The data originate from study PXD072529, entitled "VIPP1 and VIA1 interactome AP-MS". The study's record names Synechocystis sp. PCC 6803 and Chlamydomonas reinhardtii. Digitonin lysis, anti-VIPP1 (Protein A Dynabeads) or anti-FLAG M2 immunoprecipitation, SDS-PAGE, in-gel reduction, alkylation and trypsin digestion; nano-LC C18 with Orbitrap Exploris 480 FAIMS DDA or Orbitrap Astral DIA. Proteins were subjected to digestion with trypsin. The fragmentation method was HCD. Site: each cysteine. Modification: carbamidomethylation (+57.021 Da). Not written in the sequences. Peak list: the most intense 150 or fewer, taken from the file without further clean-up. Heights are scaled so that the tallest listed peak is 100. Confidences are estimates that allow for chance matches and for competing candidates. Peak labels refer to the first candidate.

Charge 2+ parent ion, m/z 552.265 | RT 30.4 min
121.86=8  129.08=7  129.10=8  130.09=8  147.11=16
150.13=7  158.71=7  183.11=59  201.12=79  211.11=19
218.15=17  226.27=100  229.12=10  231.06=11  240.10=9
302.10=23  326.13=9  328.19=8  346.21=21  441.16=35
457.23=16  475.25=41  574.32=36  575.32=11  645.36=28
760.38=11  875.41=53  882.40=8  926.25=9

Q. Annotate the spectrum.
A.
a2	201.12
y8	875.41
y4	475.25
y5	574.32
b4-H2O	441.16
y6	645.36
int DDA	302.10
y3	346.21
b2-H2O	211.11
y2	218.15
y4-H2O	457.23
y1	147.11
int DD	231.06
y7	760.38
y5 iso1	575.32
b2	229.12
b3-H2O	326.13
y1-H2O	129.10
y3-H2O	328.19
y1-NH3	130.09

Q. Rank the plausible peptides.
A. EVDDAVEQAK
Match confidence: 0.99

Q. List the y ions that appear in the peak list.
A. y1, y2, y3, y4, y5, y6, y7 and y8.

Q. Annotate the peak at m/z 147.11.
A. The signal at m/z 147.11 corresponds to y1, namely the last residue (K), charge 1+.